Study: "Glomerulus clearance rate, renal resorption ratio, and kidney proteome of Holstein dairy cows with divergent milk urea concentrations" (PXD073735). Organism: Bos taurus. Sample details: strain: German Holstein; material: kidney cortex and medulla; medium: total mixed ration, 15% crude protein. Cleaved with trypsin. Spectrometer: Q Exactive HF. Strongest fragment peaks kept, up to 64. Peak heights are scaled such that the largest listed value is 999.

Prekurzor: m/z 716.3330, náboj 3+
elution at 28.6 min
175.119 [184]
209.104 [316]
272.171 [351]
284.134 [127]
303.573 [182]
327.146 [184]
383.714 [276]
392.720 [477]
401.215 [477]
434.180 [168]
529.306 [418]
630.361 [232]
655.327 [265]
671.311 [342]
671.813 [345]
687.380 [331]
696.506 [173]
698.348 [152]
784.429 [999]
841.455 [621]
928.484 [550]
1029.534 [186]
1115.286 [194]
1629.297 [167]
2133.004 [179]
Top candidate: AAGPGSGSGM[Oxidation]GGGSATSGPGTGSLPR
Estimated confidence: toss-up, 60%
Other contenders: AAGP[Oxidation]GSGSGMGGGSATSGPGTGSLPR - long shot, 30%
Protein: Mitochondrial import receptor subunit TOM70 (TOMM70, Q08E34)
Position in protein: 14-39
Protein's organism: Bos taurus
Measured neutral mass: 2145.977 Da
Annotation (first sequence): 175.119 (y1) | 272.171 (y2) | 529.306 (y5) | 630.361 (y6) | 687.380 (y7) | 784.429 (y8) | 392.720 (y8²⁺) | 841.455 (y9) | 928.484 (y10) | 1029.534 (y11) | 383.714 (y8-H2O²⁺)